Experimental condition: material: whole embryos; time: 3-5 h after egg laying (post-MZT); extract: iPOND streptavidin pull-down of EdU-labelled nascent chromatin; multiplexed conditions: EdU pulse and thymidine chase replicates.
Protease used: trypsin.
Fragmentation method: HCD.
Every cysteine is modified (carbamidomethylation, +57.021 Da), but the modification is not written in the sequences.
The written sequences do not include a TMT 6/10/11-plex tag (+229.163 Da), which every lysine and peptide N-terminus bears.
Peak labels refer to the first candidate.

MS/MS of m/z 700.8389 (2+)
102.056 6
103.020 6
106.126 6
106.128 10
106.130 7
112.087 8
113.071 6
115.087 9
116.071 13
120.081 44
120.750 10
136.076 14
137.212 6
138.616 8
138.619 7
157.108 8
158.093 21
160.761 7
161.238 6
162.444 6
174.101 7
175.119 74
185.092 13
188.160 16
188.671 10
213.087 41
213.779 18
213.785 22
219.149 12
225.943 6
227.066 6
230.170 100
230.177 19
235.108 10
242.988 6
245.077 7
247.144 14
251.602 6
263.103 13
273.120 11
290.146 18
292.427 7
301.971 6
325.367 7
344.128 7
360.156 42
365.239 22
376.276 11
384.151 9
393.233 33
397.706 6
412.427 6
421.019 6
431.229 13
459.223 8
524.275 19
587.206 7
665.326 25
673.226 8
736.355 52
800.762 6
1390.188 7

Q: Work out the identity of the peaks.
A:
- 230.170: cleaved tag
- 175.119: y1
- 736.355: b4
- 120.081: imm F
- 360.156: internal PDF
- 393.233: b1
- 665.326: y5
- 365.239: a1
- 158.093: y1-NH3
- 524.275: b2
- 290.146: y2
- 136.076: imm Y
- 273.120: y2-NH3
- 112.087: imm R-NH3
- 459.223: internal PDFV
- 157.108: y1-H2O
- 344.128: internal MPD
- 102.056: imm E

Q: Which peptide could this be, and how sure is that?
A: YMPDFVEDR (0.98)

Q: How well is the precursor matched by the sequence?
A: The m/z should be 700.8395 in theory, so the error is -0.9 ppm.